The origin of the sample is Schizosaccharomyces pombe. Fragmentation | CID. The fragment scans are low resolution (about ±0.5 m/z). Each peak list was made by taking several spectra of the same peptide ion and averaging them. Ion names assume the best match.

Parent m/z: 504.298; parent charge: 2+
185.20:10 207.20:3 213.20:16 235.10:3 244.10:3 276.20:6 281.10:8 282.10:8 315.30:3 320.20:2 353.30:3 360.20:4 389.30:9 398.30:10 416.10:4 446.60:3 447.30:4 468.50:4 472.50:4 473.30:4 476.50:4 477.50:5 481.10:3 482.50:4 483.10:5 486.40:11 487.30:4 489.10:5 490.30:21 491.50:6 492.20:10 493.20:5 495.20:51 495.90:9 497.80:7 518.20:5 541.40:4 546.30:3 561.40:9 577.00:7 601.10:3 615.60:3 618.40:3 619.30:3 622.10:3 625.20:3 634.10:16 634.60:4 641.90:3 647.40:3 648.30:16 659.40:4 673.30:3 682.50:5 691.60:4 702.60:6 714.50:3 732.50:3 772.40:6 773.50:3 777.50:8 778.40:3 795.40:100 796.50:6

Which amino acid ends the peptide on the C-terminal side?
That is arginine (R).

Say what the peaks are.
y7 (795.40) | prec-H2O^2 (495.20) | y4 (490.30) | y6 (648.30) | b2 (213.20) | a2 (185.20) | y7^2 (398.30) | y5 (561.40) | y3 (389.30) | y7-H2O (777.50) | y2 (276.20) | y7 isotope (796.50) | b4 (447.30) | b3 (360.20) | y4-NH3 (473.30) | b7 (732.50) | b7-H2O (714.50) | b6 (619.30)

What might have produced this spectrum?
- LVFSATLTR | 99%

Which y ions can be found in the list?
y2, y3, y4, y5, y6 and y7.

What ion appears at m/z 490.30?
It is y4 at m/z 490.30: the last 4 residues (TLTR), charge 1+.